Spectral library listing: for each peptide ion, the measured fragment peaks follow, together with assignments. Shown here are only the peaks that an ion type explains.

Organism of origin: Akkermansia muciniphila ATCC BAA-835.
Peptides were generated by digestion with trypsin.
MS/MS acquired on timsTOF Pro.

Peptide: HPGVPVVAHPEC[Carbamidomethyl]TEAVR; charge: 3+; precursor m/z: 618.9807
235.1184	13	b2
254.1496	4	internal-PGV
274.1271	5	b3-H2O
447.7512	5	b9^2+
504.2948	7	internal-PVVAH
540.7520	4	y9-H2O^2+
549.3369	5	internal-PGVPVV
549.7562	6	y9^2+
587.3202	6	b6
668.3831	4	b7-H2O
686.3970	4	b7
729.4389	7	a8
735.3485	5	y6
739.4141	6	b8-H2O
757.4343	19	b8
876.4797	9	b9-H2O
894.4940	6	b9
961.4377	58	y8
1464.7203	62	y13
1620.8077	20	y15
1717.8577	39	y16
1854.9187	100	precursor
Assignment confidence: 0.99

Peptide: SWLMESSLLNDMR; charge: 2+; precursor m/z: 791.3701
246.1222	31	a2
274.1172	100	b2
306.1593	21	y2
387.2015	98	b3
421.1806	15	y3
518.2396	43	b4
535.2241	42	y4
629.2627	7	b5-H2O
647.2850	20	b5
648.3101	53	y5
654.8207	18	y11^2+
716.3118	8	b6-H2O
734.3174	16	b6
761.3923	40	y6
782.8665	16	precursor-NH3^2+
848.4297	46	y7
916.4104	6	b8-H2O
935.4561	73	y8
1064.5010	48	y9
1195.5480	53	y10
1290.6079	9	y11-H2O
1308.6215	41	y11
1494.7074	17	y12
Assignment confidence: 0.99

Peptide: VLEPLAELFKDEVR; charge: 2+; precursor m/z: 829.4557
185.1668	1	a2
213.1617	2	b2
274.1883	2	y2
518.2469	1	y4
610.3316	2	y10^2+
623.3691	2	b6
646.3543	2	y5
770.9263	1	y13-H2O^2+
793.4189	5	y6
820.4453	1	precursor-H2O^2+
820.9608	1	precursor-NH3^2+
1106.5730	2	y9
1316.7163	46	y11
1427.7568	6	y12-H2O
1445.7623	16	y12
1657.9108	100	precursor
Assignment confidence: 0.99

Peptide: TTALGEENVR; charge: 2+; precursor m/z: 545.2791
256.1266	9	b3-H2O
274.1377	8	b3
343.1698	7	y6-H2O^2+
388.2277	6	y3
408.7127	2	y7^2+
409.2182	2	y7^2+ 13C
435.2239	2	y8-H2O^2+
494.7522	4	y9^2+
517.2665	5	y4
536.2750	3	precursor-H2O^2+
646.3135	17	y5
685.3180	2	y6-H2O
703.3347	100	y6
798.4015	3	y7-H2O
816.4175	45	y7
887.4557	32	y8
1089.5558	19	precursor
Assignment confidence: 0.99

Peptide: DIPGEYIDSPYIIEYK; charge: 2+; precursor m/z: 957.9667
284.1224	6	internal-PGE
421.2097	1	y3-H2O
447.1848	5	internal-PGEY
552.2988	4	y4
560.2688	3	internal-PGEYI
665.3851	2	y5
675.2918	6	b6
788.3748	2	b7
828.4399	1	y6
925.4957	4	y7
1012.5273	5	y8
1127.5522	7	y9
1686.8223	100	y14
Assignment confidence: 0.99